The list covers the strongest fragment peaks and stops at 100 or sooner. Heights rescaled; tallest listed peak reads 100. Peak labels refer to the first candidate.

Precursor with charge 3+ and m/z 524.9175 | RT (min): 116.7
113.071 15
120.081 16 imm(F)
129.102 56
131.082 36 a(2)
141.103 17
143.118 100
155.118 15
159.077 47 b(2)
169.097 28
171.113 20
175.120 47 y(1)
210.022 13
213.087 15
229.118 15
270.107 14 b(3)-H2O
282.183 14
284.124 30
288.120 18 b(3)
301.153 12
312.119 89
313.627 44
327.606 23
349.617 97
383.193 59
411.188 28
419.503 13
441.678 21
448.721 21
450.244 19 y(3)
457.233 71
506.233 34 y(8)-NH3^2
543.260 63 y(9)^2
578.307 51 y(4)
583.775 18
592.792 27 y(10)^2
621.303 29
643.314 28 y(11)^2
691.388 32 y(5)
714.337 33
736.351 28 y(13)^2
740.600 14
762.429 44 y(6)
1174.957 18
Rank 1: TGETVGDIALQQFR and a calcium ion in place of two protons (+37.947 Da), position not fixed by the fragments
Confidence: 0.90
Precursor neutral mass: 1571.731 Da

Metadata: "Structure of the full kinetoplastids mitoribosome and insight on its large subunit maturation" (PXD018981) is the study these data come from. Species in the dataset: Leishmania tarentolae and Trypanosoma cruzi cruzi. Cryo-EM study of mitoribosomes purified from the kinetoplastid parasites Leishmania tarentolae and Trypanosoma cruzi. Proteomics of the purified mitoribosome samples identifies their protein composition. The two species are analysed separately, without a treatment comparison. The enzyme used for digestion was trypsin. Acquisition instrument: Q Exactive.